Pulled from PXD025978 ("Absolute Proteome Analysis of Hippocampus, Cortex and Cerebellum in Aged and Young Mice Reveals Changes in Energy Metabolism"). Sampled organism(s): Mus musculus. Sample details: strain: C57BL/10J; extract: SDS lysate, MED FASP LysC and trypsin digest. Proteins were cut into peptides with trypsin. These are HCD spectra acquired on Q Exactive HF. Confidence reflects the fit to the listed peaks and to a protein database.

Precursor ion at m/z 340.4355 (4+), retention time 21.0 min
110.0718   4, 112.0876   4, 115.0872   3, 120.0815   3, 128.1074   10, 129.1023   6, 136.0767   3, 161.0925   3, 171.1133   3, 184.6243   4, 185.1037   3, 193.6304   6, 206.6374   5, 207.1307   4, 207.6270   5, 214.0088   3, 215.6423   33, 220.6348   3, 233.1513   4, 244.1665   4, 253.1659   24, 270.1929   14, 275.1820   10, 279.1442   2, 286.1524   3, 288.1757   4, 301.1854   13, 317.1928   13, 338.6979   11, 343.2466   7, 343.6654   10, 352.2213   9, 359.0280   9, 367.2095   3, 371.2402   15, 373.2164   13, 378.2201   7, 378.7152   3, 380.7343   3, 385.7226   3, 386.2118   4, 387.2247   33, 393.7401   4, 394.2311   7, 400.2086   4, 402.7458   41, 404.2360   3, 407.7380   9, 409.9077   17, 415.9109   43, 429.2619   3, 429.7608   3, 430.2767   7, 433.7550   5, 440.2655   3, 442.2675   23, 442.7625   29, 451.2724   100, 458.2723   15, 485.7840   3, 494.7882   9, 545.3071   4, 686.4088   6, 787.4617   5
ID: RRDEELIYHK
Reliability: good, 90%
Next best: n/a
Mods: none | Molecular formula: C59H95N19O18 | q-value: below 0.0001 | Protein match: Endothelin-converting enzyme 1 (Ece1, Q4PZA2) | Location: 323-332 | Taxon: Mus musculus
Interpreted peaks:
343.67,b_5 2+
129.10,y_1-H2O
400.21,b_6 2+
110.07,Imm-H
112.09,Imm-R-NH3
136.08,Imm-Y
279.14,b_4 2+